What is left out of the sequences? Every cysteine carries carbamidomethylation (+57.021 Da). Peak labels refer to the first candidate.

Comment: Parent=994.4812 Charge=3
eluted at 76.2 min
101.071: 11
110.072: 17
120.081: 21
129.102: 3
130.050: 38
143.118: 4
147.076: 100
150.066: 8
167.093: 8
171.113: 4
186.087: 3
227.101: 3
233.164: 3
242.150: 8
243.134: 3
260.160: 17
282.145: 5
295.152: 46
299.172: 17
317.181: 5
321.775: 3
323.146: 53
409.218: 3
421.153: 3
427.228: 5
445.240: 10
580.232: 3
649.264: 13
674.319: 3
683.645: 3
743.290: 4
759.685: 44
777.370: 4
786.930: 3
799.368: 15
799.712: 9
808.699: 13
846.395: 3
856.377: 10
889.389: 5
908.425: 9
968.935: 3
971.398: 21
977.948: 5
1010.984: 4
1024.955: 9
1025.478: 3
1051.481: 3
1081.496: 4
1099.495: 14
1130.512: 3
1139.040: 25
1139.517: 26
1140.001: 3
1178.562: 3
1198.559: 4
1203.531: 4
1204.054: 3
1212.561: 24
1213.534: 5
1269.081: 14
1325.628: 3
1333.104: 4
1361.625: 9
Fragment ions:
  147.08 y1 +Q
  260.16 y2 +L
  317.18 y3 +G
  445.24 y4 +Q
  186.09 b3 +GAG
  323.15 b4 +H
  580.23 b6 +PC
  743.29 b7 +Y
  856.38 b8 +L
  971.40 b9 +D
  1099.50 b10 +K
  889.39 b15(2+)
  1024.96 b18(2+) +TGL
  1081.50 b19(2+) +L
  1212.56 b21(2+) +DF
  1269.08 b22(2+) +L
  1361.63 b24(2+) +QG
  130.05 y1-NH3
  242.15 y2-H2O
  243.13 y2-NH3
  299.17 y3-H2O
  427.23 y4-H2O
  1130.51 b20-NH3(2+)
  1204.05 b21-NH3(2+)
  101.07 a2
  295.15 a4
  143.12 internal GL-CO
  171.11 internal GL
  227.10 internal PE
  409.22 internal HTGL
  421.15 internal PCY
  649.26 internal PCYLD
  110.07 imm H
  120.08 imm F
First choice: GAGHPCYLDKPEEWHTGLLDFLQGLQ
Match confidence: confident, 99%
Close rivals: none close
Modified residues: only the fixed ones
Formula: C135H197N35O40S
Calculated mass: 2980.4178 Da
Error: +1.3 ppm
Share of listed intensity explained: 68%
Bond coverage: 15 of 25
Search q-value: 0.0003
Protein match: Putative protein-lysine deacylase ABHD14B (ABHD14B, Q96IU4)
Position in protein: 185-210
Stretches of unproven order: G1-G3, P5-C6, P11-H15, T16-L18, D20-F21

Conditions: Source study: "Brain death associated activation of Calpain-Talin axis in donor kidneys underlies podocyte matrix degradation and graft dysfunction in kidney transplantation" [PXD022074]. The sample was taken from Homo sapiens. Recorded for this sample: run type: fraction series; material: kidney cortex biopsy, pooled; fraction: gel slice 20. The protein sample was treated with trypsin for digestion. Spectrometer: Q Exactive HF.